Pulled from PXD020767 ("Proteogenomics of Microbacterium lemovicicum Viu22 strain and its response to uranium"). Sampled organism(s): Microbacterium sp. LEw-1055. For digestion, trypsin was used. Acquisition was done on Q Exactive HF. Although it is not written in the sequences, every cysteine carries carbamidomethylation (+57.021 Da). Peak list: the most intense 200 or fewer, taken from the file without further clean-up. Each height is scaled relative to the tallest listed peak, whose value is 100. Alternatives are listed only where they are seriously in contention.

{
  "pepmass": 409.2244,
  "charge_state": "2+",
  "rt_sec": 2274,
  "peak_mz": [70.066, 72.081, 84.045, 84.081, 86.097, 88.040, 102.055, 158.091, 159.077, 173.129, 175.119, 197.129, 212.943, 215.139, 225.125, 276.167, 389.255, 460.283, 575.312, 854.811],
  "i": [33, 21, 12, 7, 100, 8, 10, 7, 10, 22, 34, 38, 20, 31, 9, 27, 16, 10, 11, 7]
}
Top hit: ELDALTR
Confidence: 99%
Mods: none; Elemental formula: C34H60N10O13; Calculated mass: 816.4341 Da; Error: +0.1 ppm; Explained intensity: 63%; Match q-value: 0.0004; Measured neutral mass: 816.434 Da; Order taken from the database: E1-L2
Peak annotations: 84.045 is imm(E-H2O), 86.097 is imm(L/I), 88.040 is imm(D), 102.055 is a1, 158.091 is y1-NH3, 175.119 is y1, 215.139 is a2, 225.125 is b2-H2O, 276.167 is y2, 389.255 is y3, 460.283 is y4, 575.312 is y5